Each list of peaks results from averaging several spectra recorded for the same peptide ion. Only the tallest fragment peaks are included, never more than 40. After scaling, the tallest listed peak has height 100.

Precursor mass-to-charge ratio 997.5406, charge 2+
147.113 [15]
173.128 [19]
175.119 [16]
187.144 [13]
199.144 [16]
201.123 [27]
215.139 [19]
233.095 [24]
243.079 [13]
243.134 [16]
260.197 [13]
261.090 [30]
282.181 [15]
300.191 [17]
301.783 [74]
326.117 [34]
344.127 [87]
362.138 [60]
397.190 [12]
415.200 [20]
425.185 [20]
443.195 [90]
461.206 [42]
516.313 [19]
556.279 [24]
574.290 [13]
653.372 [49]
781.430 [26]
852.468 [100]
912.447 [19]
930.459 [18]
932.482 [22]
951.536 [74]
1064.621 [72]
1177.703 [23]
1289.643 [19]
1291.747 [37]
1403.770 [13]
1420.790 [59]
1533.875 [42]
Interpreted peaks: 147.113 y1 | 173.128 internal-TV-CO | 201.123 internal-TV | 215.139 internal-IE-CO | 233.095 a2 | 243.079 b2-H2O | 243.134 internal-IE | 260.197 y2 | 261.090 b2 | 344.127 b3-H2O | 362.138 b3 | 443.195 b4-H2O | 461.206 b4 | 516.313 y4 | 556.279 b5-H2O | 574.290 b5 | 653.372 y5 | 781.430 y6 | 852.468 y7 | 912.447 b8-H2O | 930.459 b8 | 951.536 y8 | 1064.621 y9 | 1177.703 y10 | 1291.747 y11 | 1403.770 y12-NH3 | 1420.790 y12 | 1533.875 y13
Matches:
1. EMTVIENLLVAQHQQLK, 0.99
Backbone bonds with an ion: 14 of 16

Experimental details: Sample organism: Escherichia coli. Fragmentation was carried out by HCD.